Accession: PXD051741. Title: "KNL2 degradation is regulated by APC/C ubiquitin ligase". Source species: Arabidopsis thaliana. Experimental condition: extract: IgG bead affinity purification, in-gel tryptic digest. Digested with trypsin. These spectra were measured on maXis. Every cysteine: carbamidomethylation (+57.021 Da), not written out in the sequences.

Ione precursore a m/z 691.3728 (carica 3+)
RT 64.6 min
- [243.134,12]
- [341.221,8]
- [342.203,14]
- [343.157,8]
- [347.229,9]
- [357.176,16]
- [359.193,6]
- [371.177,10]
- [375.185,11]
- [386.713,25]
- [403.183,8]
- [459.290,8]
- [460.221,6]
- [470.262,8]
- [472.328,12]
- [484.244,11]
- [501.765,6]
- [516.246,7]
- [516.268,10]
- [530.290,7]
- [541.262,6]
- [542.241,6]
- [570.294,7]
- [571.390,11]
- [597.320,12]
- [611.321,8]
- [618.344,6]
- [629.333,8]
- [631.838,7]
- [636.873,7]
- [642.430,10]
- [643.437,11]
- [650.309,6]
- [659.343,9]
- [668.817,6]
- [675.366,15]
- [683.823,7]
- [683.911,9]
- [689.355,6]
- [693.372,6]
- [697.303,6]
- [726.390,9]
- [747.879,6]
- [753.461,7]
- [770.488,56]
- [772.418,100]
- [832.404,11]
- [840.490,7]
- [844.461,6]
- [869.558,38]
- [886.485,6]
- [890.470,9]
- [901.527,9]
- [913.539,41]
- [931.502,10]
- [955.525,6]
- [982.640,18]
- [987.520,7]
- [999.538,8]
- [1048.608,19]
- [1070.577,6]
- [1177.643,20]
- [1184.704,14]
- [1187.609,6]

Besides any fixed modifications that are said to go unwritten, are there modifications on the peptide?
Negative.

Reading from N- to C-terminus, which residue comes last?
That is lysine (K).

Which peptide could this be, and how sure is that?
ELIICPIYANLPSELQAK
Est. probability: 99%
Other possibilities: none in contention

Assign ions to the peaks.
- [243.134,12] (b2)
- [341.221,8] (?)
- [342.203,14] (?)
- [343.157,8] (?)
- [347.229,9] (?)
- [357.176,16] (?)
- [359.193,6] (?)
- [371.177,10] (?)
- [375.185,11] (?)
- [386.713,25] (y7^2)
- [403.183,8] (?)
- [459.290,8] (y4)
- [460.221,6] (?)
- [470.262,8] (?)
- [472.328,12] (?)
- [484.244,11] (?)
- [501.765,6] (?)
- [516.246,7] (?)
- [516.268,10] (?)
- [530.290,7] (?)
- [541.262,6] (?)
- [542.241,6] (?)
- [570.294,7] (?)
- [571.390,11] (?)
- [597.320,12] (?)
- [611.321,8] (b5-H2O)
- [618.344,6] (?)
- [629.333,8] (b5)
- [631.838,7] (?)
- [636.873,7] (?)
- [642.430,10] (?)
- [643.437,11] (?)
- [650.309,6] (?)
- [659.343,9] (?)
- [668.817,6] (?)
- [675.366,15] (y6)
- [683.823,7] (?)
- [683.911,9] (?)
- [689.355,6] (?)
- [693.372,6] (?)
- [697.303,6] (?)
- [726.390,9] (b6)
- [747.879,6] (?)
- [753.461,7] (?)
- [770.488,56] (?)
- [772.418,100] (y7)
- [832.404,11] (?)
- [840.490,7] (?)
- [844.461,6] (?)
- [869.558,38] (?)
- [886.485,6] (?)
- [890.470,9] (?)
- [901.527,9] (?)
- [913.539,41] (?)
- [931.502,10] (?)
- [955.525,6] (?)
- [982.640,18] (?)
- [987.520,7] (?)
- [999.538,8] (y9)
- [1048.608,19] (?)
- [1070.577,6] (y10)
- [1177.643,20] (?)
- [1184.704,14] (?)
- [1187.609,6] (b10)

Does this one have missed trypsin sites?
The peptide contains none.

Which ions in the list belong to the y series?
y4, y6, y7, y9 and y10.

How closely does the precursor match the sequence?
The theoretical value, m/z 691.3747, yields a relative error of -2.8 ppm.

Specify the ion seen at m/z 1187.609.
Peak at m/z 1187.609, assigned b10: the first 10 residues (ELIICPIYAN), charge 1+.